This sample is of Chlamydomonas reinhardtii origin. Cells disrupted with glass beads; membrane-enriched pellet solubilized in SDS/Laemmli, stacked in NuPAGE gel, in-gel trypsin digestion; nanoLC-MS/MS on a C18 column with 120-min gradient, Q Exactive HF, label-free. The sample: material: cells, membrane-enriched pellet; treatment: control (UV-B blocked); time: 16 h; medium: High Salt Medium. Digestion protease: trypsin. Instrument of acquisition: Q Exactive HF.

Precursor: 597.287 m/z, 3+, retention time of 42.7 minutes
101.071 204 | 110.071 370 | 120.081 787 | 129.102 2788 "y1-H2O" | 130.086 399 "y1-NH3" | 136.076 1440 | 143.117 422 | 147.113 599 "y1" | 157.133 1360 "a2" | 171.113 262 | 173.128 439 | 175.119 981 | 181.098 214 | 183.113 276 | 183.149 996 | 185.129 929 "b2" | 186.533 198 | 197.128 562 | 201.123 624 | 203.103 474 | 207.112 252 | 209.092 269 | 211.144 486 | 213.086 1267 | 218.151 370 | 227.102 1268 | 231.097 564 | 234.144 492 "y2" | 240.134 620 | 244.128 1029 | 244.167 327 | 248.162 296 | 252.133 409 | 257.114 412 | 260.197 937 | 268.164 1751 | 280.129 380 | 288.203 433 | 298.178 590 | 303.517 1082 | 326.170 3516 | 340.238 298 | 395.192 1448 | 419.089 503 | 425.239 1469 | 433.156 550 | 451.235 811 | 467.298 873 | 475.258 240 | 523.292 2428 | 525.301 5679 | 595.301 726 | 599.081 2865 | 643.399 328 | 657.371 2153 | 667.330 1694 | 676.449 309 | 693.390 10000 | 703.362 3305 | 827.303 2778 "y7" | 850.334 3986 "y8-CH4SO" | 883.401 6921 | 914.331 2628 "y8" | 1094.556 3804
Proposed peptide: ALPDIVPAVSGC[+57.0215]M[+15.9949]NDSK
Probability correct: 0.90
Modifications: carbamidomethylation on C12 and oxidation on M13; Theoretical neutral mass: 1788.8386 Da; Bonds covered: 5 of 16; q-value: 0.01
Likely also present: GLKPEPAPLSEYEDKL, 3+, precursor 595.98. Ions: 171.11 (b2), 260.20 (y2), 525.30 (b5), 667.33 (y5), 693.39 (b7), 883.40 (y7)